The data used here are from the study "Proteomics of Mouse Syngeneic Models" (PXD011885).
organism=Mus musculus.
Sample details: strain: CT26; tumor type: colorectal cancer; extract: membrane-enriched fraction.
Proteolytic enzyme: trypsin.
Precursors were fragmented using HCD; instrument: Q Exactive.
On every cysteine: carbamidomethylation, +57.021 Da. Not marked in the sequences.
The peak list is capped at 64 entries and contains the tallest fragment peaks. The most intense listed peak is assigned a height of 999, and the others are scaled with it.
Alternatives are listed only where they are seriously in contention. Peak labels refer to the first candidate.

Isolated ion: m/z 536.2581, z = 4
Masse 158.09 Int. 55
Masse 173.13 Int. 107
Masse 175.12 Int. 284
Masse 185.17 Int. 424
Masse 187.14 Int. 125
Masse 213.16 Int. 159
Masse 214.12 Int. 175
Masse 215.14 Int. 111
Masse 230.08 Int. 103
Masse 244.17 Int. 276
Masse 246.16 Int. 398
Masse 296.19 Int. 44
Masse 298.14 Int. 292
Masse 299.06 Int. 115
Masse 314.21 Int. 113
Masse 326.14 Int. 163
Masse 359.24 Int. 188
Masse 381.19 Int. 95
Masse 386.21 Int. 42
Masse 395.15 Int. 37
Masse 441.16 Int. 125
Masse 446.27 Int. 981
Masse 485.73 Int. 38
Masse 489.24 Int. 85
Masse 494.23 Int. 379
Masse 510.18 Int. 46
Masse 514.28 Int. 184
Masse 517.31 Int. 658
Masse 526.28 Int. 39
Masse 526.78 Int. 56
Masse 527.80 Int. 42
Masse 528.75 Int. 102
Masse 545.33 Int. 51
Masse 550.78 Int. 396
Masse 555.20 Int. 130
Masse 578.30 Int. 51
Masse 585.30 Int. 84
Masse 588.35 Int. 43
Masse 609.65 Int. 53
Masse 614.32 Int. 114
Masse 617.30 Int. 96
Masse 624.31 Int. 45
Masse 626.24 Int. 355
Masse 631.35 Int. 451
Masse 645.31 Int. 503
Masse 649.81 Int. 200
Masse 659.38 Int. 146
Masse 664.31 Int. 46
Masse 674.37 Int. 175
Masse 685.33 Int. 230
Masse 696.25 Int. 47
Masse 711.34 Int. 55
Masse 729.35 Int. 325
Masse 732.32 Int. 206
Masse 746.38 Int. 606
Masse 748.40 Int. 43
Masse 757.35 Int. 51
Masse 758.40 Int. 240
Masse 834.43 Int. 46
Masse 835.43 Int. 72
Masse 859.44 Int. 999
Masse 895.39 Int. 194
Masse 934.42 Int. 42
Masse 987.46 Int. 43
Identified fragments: 175.12 is y1 +R, 246.16 is y2 +A, 489.24 is y4 +NE, 617.30 is y5 +Q, 732.32 is y6 +D, 895.39 is y7 +Y, 664.31 is b6, 381.19 is b7++ +P, 987.46 is b9 +PE, 494.23 is b9++, 550.78 is b10++ +L, 624.31 is b11++ +F, 158.09 is y1-NH3, 485.73 is b9-NH3++
Putative peptide: RPEHSGPPELFYDQNEAR
Reliability: 99%
Competing matches: none
Chemical formula: C93H136N28O31
Theoretical neutral mass: 2140.9926 Da
Organism: Mus musculus